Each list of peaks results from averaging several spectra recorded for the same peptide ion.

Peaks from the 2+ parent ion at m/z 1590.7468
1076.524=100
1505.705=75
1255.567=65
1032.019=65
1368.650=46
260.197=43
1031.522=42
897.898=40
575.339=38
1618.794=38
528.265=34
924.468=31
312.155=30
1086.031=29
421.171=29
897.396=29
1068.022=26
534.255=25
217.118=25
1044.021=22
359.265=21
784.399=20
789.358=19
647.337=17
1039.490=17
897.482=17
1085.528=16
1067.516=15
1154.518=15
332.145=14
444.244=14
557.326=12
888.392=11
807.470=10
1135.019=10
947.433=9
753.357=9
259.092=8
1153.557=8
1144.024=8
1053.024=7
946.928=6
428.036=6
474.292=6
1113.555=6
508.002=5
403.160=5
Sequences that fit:
* LIPVELY[Phospho]MS[Phospho]DKIIHLTDDSFDTDVLK: highly likely, 90%
Mods: phosphorylation on Y7 and phosphorylation on S9; Elemental formula: C137H220N30O50P2S; Monoisotopic mass: 3179.4791 Da; Bond coverage: 11 of 25
Annotated peaks: 1505.705 y13, 1255.567 y11, 1368.650 y12, 260.197 y2, 575.339 y5, 1618.794 y14, 924.468 y8, 359.265 y3, 1039.490 b8, 1154.518 y10, 557.326 y5-18, 753.357 y13^2, 474.292 y4

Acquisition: Sampled organism(s): Escherichia coli. How were the ions fragmented? By HCD.